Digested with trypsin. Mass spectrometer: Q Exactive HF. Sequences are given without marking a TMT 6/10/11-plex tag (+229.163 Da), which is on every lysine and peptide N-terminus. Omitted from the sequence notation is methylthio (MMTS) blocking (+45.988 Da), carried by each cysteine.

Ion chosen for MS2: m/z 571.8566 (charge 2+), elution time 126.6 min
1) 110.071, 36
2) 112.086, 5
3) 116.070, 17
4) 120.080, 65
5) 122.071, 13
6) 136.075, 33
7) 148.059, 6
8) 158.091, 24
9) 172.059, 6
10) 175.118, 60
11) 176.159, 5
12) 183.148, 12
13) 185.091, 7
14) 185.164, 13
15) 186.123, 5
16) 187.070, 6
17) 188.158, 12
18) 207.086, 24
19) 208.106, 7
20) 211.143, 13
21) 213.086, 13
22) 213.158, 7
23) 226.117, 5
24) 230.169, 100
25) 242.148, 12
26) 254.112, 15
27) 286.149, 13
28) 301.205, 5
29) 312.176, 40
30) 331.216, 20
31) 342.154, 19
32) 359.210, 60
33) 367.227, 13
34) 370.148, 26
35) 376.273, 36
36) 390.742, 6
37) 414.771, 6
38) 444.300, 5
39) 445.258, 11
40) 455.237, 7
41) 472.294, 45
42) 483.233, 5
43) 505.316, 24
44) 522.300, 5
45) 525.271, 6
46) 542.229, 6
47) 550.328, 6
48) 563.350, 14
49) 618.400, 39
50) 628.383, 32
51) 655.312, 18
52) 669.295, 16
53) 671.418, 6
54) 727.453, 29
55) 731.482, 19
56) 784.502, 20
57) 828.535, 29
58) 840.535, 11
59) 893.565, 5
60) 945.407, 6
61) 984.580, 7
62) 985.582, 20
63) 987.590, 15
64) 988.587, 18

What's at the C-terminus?
Arginine, R.

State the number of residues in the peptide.
The peptide is 8 residues long.

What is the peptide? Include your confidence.
ELVGVLQR (0.99)

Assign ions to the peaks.
mz,ion
112.086,imm. R-NH3
158.091,y(1)-NH3
175.118,y(1)
230.169,tag ion
286.149,y(2)-NH3
331.216,a(1)
359.210,b(1)
444.300,a(2)
472.294,b(2)
628.383,b(4)
671.418,y(6)
727.453,b(5)
784.502,y(7)
840.535,b(6)

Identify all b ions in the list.
b1, b2, b4, b5 and b6.

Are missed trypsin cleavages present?
Count: 0.